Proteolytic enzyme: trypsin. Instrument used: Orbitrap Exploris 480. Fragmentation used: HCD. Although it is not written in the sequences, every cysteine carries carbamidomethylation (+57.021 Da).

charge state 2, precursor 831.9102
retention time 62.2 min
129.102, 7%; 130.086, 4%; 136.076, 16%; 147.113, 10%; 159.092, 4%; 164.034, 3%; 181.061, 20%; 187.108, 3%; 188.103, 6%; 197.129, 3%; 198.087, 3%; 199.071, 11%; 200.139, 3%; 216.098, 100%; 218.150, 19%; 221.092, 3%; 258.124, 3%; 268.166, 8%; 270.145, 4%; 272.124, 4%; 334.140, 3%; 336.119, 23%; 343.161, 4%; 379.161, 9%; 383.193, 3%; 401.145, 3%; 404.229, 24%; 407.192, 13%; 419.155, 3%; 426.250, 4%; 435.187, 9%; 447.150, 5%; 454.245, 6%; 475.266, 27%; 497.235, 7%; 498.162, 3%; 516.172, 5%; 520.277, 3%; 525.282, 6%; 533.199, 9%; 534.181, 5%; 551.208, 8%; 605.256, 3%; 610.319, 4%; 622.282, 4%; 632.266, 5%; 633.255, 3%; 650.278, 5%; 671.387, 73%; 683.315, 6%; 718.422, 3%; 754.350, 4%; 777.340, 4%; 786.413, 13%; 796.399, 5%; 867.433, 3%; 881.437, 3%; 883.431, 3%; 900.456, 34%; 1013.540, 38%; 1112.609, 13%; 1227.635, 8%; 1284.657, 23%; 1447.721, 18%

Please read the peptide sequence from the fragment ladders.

The neutral mass is 1661.806 Da for the 2+ precursor at m/z 831.9102.

Beginning at water plus a proton (19.018), read the y ions from the C-terminus:
y1 147.113: +128.095 = K
y2 218.150: +71.037 = A
y3 404.229: +186.079 = W
y4 475.266: +71.037 = A
y6 671.387: +196.121 = tentatively P + V, order unknown
y7 786.413: +115.026 = D
y8 900.456: +114.043 = N
y9 1013.540: +113.084 = L/I
y10 1112.609: +99.069 = V
y11 1227.635: +115.026 = D
y12 1284.657: +57.022 = G
y13 1447.721: +163.064 = Y
What remains between the final y ion and the whole peptide (MH+)? 215.09 = tentatively N + T, or Q + S, order unknown

b ions in order from the N-terminus, measured from a proton (1.007):
b2 216.098: +215.091 = tentatively N + T, or Q + S, order unknown
b3 379.161: +163.063 = Y
b5 551.208: +172.047 = tentatively D + G, order unknown
b6 650.278: +99.070 = V

Putting the steps together: (215.091 Da)YGDVLND(196.121 Da)AWAK. This is not a full sequence. Mass does not tell L from I, so L stands for either.

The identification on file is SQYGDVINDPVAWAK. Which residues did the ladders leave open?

Gap 215.091 -> SQ (215.091)
Gap 196.121 -> PV (196.121)
Calculated mass 1661.805 Da; observed 1661.806 Da.

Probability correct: 0.99
Fragment annotation: {"y1-H2O": 129.102, "y1-NH3": 130.086, "Imm-Y": 136.076, "y1": 147.113, "Imm-W": 159.092, "a2": 188.103, "internal-PV": 197.129, "b2-H2O": 198.087, "b2-NH3": 199.071, "y2-H2O": 200.139, "b2": 216.098, "y2": 218.150, "internal-YG": 221.092, "internal-AW": 258.124, "internal-PVA": 268.166, "internal-GDV": 272.124, "internal-YGD": 336.119, "internal-IND": 343.161, "b3": 379.161, "internal-DPVA": 383.193, "y3": 404.229, "b4-NH3": 419.155, "internal-YGDV": 435.187, "internal-PVAW": 454.245, "y4": 475.266, "internal-PVAWA": 525.282, "b5-H2O": 533.199, "b5-NH3": 534.181, "b5": 551.208, "a6": 622.282, "b6-H2O": 632.266, "b6-NH3": 633.255, "b6": 650.278, "y6": 671.387, "y7": 786.413, "y8-NH3": 883.431, "y8": 900.456, "y9": 1013.540, "y10": 1112.609, "y11": 1227.635, "y12": 1284.657, "y13": 1447.721}